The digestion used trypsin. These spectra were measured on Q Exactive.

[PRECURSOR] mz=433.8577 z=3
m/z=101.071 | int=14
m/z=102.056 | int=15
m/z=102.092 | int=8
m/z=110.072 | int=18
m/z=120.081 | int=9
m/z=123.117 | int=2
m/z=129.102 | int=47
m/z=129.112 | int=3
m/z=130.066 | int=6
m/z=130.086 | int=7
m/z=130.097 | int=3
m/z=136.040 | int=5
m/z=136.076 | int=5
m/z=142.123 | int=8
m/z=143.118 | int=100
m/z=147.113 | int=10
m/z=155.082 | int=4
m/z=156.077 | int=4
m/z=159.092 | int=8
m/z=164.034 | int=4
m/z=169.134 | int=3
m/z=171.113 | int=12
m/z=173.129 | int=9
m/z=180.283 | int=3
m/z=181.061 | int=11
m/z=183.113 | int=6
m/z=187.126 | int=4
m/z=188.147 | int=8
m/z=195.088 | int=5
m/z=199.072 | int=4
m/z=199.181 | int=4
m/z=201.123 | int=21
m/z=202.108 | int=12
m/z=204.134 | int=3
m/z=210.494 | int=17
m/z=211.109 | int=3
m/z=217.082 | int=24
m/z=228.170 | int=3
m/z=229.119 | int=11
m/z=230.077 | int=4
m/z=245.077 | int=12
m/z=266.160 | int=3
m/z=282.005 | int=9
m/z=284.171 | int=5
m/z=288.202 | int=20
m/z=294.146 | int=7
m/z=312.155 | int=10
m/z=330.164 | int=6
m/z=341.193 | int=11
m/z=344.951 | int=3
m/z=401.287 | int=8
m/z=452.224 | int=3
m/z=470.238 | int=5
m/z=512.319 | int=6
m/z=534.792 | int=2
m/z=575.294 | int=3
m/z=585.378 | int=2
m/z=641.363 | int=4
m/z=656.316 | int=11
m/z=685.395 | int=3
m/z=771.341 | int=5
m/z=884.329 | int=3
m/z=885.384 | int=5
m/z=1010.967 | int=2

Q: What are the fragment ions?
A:
102.056	imm E
110.072	imm H
129.102	y1-H2O
130.086	y1-NH3
143.118	a2
147.113	y1
159.092	imm W
171.113	b2
266.160	y2-H2O
284.171	y2
341.193	y3
452.224	y4-H2O
470.238	y4
656.316	y5
771.341	y6
885.384	y7

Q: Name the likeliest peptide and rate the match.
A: GLDENDWEGHK
P(correct): 0.99
Other contenders: nothing close

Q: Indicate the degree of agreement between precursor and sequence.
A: The calculated m/z equals 433.8582; accordingly, the error equals -1.1 ppm.

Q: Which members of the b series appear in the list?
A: b2.

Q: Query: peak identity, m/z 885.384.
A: m/z 885.384 is due to y7, that is, the last 7 residues (NDWEGHK), charge 1+.